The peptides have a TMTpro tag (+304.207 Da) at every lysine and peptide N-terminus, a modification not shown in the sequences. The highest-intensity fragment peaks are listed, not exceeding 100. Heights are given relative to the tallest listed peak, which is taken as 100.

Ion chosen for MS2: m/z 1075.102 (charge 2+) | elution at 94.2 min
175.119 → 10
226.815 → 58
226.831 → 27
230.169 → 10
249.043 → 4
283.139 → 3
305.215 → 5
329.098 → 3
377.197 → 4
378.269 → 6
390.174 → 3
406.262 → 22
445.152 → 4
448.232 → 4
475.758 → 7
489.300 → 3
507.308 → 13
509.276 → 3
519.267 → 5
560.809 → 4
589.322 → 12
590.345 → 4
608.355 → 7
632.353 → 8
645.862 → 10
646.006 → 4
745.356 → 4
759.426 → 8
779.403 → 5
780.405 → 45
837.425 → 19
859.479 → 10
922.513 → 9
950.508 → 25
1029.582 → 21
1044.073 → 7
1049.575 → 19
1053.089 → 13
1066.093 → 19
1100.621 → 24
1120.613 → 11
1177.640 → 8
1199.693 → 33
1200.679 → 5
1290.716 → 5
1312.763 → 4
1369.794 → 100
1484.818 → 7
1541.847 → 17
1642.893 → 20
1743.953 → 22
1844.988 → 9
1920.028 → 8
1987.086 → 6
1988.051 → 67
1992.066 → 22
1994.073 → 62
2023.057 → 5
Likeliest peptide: TTTGDGIVAGLQVLAAMAR, probability 99%
Modified residues: only the fixed ones | Molecular formula: C86[13C]7H162N24[15N]2O29S | Calculated monoisotopic mass: 2148.1897 Da | Cleavages seen: 16 of 18 | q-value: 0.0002 | Observed mass: 2148.189 Da | Residues whose order the peaks leave open: Q12-V13, M17-A18
Peak labels: 175.119 y1; 305.215 intact tag; 377.197 y3; 378.269 a1; 406.262 b1; 448.232 y4; 489.300 b2-H2O; 507.308 b2; 519.267 y5; 590.345 b3-H2O; 608.355 b3; 632.353 y6; 780.405 b5; 837.425 b6; 859.479 y8; 922.513 a7; 950.508 b7; 1029.582 y10; 1049.575 b8; 1066.093 p-H2O^2; 1100.621 y11; 1120.613 b9; 1177.640 b10; 1199.693 y12; 1290.716 b11; 1312.763 y13; 1369.794 y14; 1484.818 y15; 1541.847 y16; 1642.893 y17; 1743.953 y18

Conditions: Protease for the digest: trypsin. The instrument used was Orbitrap Fusion Lumos.